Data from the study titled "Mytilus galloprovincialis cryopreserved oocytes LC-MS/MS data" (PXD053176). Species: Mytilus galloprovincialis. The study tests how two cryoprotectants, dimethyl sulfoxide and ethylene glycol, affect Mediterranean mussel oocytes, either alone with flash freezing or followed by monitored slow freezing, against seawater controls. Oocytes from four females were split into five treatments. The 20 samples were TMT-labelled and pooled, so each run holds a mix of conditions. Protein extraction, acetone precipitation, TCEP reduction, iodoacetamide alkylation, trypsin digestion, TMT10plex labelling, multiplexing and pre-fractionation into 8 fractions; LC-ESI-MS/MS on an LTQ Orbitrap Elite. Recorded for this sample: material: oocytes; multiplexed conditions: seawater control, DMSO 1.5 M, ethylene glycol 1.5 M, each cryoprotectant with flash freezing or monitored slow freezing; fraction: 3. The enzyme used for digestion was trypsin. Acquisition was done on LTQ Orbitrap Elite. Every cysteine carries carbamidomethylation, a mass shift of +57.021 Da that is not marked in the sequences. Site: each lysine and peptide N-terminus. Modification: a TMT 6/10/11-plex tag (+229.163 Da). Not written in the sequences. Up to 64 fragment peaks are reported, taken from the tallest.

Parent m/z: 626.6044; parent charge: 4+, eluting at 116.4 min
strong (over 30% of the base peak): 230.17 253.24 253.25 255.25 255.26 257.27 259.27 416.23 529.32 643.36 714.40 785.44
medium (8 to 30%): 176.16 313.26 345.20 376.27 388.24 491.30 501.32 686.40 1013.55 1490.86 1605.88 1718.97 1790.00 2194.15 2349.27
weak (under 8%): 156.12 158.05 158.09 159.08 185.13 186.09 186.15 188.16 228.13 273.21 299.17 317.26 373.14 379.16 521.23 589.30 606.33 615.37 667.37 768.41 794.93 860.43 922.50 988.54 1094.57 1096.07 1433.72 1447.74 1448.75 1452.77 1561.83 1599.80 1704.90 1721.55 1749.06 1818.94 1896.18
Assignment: DALNAAIDEEIKRDDK
How sure: 0.99
Elemental formula: C99[13C]12H186N25[15N]3O36
Calculated mass: 2502.3898 Da
Error: -0.5 ppm
Matched intensity: 45%
Bonds covered: 11 of 15
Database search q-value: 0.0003
From protein: Pyruvate dehydrogenase E1 component subunit beta (MGAL_10B004524, A0A8B6FHZ6)
Position in protein: 39-54
Protein's organism: Mytilus galloprovincialis
Observed mass: 2502.388 Da
Assigned peaks: b4 = 643.36; tag ion = 230.17; b2 = 416.23; b5 = 714.40; b3 = 529.32; b6 = 785.44; y9 = 1605.88; b1 = 345.20; y1 = 376.27; y11 = 1790.00; a2 = 388.24; b8 = 1013.55; y10 = 1718.97; y2 = 491.30; y8 = 1490.86; a5 = 686.40; a3 = 501.32; y9-NH3 2+ = 794.93; a4 = 615.37; y3 = 606.33; int(ALN) = 299.17; b6-NH3 = 768.41; y3-NH3 = 589.30